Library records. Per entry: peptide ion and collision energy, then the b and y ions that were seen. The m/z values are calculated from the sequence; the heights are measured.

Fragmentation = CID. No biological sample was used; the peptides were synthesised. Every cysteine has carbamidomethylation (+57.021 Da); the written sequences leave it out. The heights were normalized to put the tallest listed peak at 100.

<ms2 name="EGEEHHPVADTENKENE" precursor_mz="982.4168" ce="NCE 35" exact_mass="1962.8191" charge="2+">
<mz>391.146 445.157 519.241 582.215 633.284 719.274 723.300 760.342 762.326 787.348 816.327 824.864 851.869 863.374 889.385 908.890 915.396 917.896 986.433 1049.438 1101.460 1202.507 1245.559 1331.550 1382.618 1519.677 1573.688</mz>
<h>3 4 9 16 10 41 4 14 14 22 15 31 24 47 19 100 21 47 2 11 37 10 49 13 9 4 3</h>
<label>"y3" "b4" "y4" "b5" "y5" "b6" "b13++" "y13++" "y6" "b14++" "b7" "y14++" "b15++" "y7" "y15++" "b16++" "b8" "y16++" "b9" "y9" "b10" "b11" "y11" "b12" "y12" "y13" "b14"</label>
</ms2>

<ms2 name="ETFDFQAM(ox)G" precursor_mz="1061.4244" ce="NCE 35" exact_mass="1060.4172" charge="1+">
<mz>422.170 493.193 569.239 640.261 684.266 768.320 831.334 839.357 932.382 986.392</mz>
<h>25 10 22 16 18 57 27 82 2 100</h>
<label>"y4" "b4" "y5" "b5" "y6" "b6" "y7" "b7" "y8" "b8"</label>
</ms2>

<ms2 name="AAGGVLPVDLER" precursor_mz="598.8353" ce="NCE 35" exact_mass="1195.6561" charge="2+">
<mz>257.124 304.162 356.193 417.246 421.243 469.277 527.798 532.273 563.317 566.330 631.341 665.398 728.394 780.425 841.478 893.509 940.546 997.568 1022.552 1054.589</mz>
<h>6 1 34 2 2 55 15 2 1 1 2 2 100 1 90 2 4 2 2 3</h>
<label>"b4" "y2" "b5" "y3" "y7++" "b6" "y10++" "y4" "y11++" "b7" "y5" "b8" "y6" "b9" "y7" "b10" "y8" "y9" "b11" "y10"</label>
</ms2>

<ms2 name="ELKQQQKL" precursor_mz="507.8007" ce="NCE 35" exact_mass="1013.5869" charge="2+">
<mz>260.197 386.737 442.253 443.279 499.287 644.373</mz>
<h>1 3 4 5 100 2</h>
<label>"y2" "y6++" "b7++" "y7++" "b4" "y5"</label>
</ms2>

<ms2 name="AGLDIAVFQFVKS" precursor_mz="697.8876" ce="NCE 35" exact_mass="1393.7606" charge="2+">
<mz>234.145 242.150 333.213 357.177 463.261 470.261 480.282 541.298 577.316 608.340 633.858 640.366 645.366 662.369 755.409 787.435 854.477 915.493 925.514 1038.598 1062.562 1153.625 1161.630 1266.709</mz>
<h>15 2 5 12 3 15 17 18 4 23 13 52 22 9 34 15 25 19 49 10 14 6 100 3</h>
<label>"y2" "b3" "y3" "b4" "y8++" "b5" "y4" "b6" "y10++" "y5" "y11++" "b7" "b12++" "y12++" "y6" "b8" "y7" "b9" "y8" "y9" "b10" "y10" "b11" "y11"</label>
</ms2>

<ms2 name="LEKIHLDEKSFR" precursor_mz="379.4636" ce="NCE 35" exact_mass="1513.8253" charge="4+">
<mz>175.119 205.113 222.790 242.660 243.134 269.161 298.828 311.190 322.187 326.847 333.682 344.514 367.732 369.545 371.229 391.196 398.556 409.219 425.245 447.738 467.921 489.766 516.267 553.814 572.809 621.372</mz>
<h>2 3 1 2 7 3 1 3 5 1 42 2 3 1 2 6 1 17 100 9 31 3 8 9 6 1</h>
<label>"y1" "y3++" "y5+++" "b4++" "b2" "y4++" "y7+++" "b5++" "y2" "b8+++" "y5++" "y8+++" "b6++" "b9+++" "b3" "y6++" "b10+++" "y3" "b7++" "y7++" "y11+++" "b8++" "y8++" "b9++" "y9++" "b5"</label>
</ms2>

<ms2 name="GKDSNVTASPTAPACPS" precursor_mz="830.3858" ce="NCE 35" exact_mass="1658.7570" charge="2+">
<mz>301.151 363.133 388.183 502.226 529.759 531.223 601.294 602.260 702.342 703.308 729.338 773.379 777.865 800.361 801.875 860.411 887.393 957.464 958.430 1058.511 1059.478 1129.548 1158.546 1226.601 1297.638 1457.669 1474.648</mz>
<h>1 9 1 1 2 71 17 15 11 3 25 44 3 67 18 59 48 2 11 13 27 100 2 2 11 38 1</h>
<label>"b3" "y3" "b4" "b5" "b11++" "y5" "b6" "y6" "b7" "y7" "b15++" "b8" "b16++" "y8" "y16++" "b9" "y9" "b10" "y10" "b11" "y11" "b12" "y12" "b13" "b14" "b15" "y15"</label>
</ms2>

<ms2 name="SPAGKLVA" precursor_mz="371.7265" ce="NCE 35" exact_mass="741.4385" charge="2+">
<mz>185.092 189.123 256.129 279.684 302.207 313.151 327.203 328.211 430.302 441.246 487.324 554.330 558.361 653.398 655.414</mz>
<h>38 6 22 13 3 81 63 100 3 7 42 14 85 40 3</h>
<label>"b2" "y2" "b3" "y6++" "y3" "b4" "b7++" "y7++" "y4" "b5" "y5" "b6" "y6" "b7" "y7"</label>
</ms2>

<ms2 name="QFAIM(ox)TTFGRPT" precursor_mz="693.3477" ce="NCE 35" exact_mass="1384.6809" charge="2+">
<mz>217.118 276.134 347.171 373.219 390.206 430.241 460.255 463.724 520.266 555.784 577.309 585.292 607.291 629.318 633.819 678.357 708.339 779.405 809.386 926.440 956.455 1013.476 1039.524 1110.561 1169.577 1257.630 1266.630</mz>
<h>17 7 8 7 2 29 4 3 10 7 66 23 8 8 100 30 2 36 4 47 7 2 18 20 36 1 1</h>
<label>"y2" "b2" "b3" "y3" "y7++" "y4" "b4" "y8++" "y9++" "y10++" "y5" "b10++" "b5" "y11++" "b11++" "y6" "b6" "y7" "b7" "y8" "b8" "b9" "y9" "y10" "b10" "y11" "b11"</label>
</ms2>

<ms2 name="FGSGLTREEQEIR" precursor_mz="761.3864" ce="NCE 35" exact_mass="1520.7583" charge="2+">
<mz>288.203 417.246 462.235 480.249 530.773 545.304 553.267 587.315 615.826 617.789 659.341 674.347 687.852 719.383 803.389 848.426 959.490 977.469 1105.527 1234.570 1347.654</mz>
<h>56 4 2 2 2 30 2 3 4 4 7 20 5 10 18 14 3 33 10 100 21</h>
<label>"y2" "y3" "b5" "y7++" "y8++" "y4" "b10++" "y9++" "y10++" "b11++" "y11++" "y5" "y12++" "b7" "y6" "b8" "y7" "b9" "b10" "b11" "b12"</label>
</ms2>

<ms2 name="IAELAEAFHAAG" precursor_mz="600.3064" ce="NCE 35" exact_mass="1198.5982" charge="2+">
<mz>185.128 218.114 314.171 355.172 427.255 491.753 498.292 502.241 508.246 527.272 543.764 562.790 573.278 627.335 698.372 702.321 773.358 845.440 886.442 982.499 1015.484 1053.536 1086.521</mz>
<h>4 1 13 11 12 7 17 17 5 64 2 100 17 12 15 31 37 14 15 8 14 10 3</h>
<label>"b2" "y3" "b3" "y4" "b4" "b9++" "b5" "y5" "y10++" "b10++" "y11++" "b11++" "y6" "b6" "b7" "y7" "y8" "b8" "y9" "b9" "y10" "b10" "y11"</label>
</ms2>

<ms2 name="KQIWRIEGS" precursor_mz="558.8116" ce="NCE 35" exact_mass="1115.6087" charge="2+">
<mz>257.161 278.666 292.114 356.716 370.245 374.193 405.198 413.258 430.735 477.780 494.764 506.290 712.425 747.378 825.509 860.462 954.552 988.521</mz>
<h>5 1 1 1 8 2 4 9 2 50 11 35 9 44 9 88 3 100</h>
<label>"b2" "b4++" "y3" "b5++" "b3" "y6++" "y4" "b6++" "y7++" "b7++" "y8++" "b8++" "b5" "y6" "b6" "y7" "b7" "y8"</label>
</ms2>